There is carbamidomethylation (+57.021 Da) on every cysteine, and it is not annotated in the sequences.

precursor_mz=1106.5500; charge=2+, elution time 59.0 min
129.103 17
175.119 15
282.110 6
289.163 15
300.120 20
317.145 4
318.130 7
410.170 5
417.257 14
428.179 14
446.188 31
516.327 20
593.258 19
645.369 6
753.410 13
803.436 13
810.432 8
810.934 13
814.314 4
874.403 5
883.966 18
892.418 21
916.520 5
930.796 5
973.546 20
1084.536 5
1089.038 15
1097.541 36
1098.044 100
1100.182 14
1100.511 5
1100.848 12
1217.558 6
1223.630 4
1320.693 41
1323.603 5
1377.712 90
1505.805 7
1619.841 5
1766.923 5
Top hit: [+42.0106]-SSTQFNKGPSYGLSAEVKNR
How sure: 99%
Alternative assignments: none
Formula: C95H150N28O33; Monoisotopic mass: 2211.0920 Da; Precursor error: -3.0 ppm; Protein: Calponin-2 (CNN2, Q99439); Position in protein: 2-21; Observed mass: 2211.085 Da; Stretches of unproven order: S1-T3, S10-Y11, S14-A15
Identified fragments: 175.119 (y1), 289.163 (y2), 300.120 (b3-H2O), 317.145 (STQ internal), 318.130 (b3), 417.257 (y3), 428.179 (b4-H2O), 446.188 (b4), 516.327 (y4), 593.258 (b5), 645.369 (y5), 753.410 (y14^2), 803.436 (y7), 810.432 (y15^2), 810.934 (y15^2+i), 874.403 (b8-H2O), 883.966 (y16^2), 892.418 (b8), 916.520 (y8), 973.546 (y9), 1097.541 (parent-H2O^2), 1098.044 (parent-NH3^2), 1223.630 (y11), 1320.693 (y12), 1377.712 (y13), 1505.805 (y14), 1619.841 (y15), 1766.923 (y16)

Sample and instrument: The analysed material came from Homo sapiens. The sample: strain: K562; material: cytoplasmic fraction; extract: total protein; method: nanoLC-MS/MS Q Exactive Plus, data-dependent. Enzyme used for proteolysis: trypsin. Fragmented using HCD.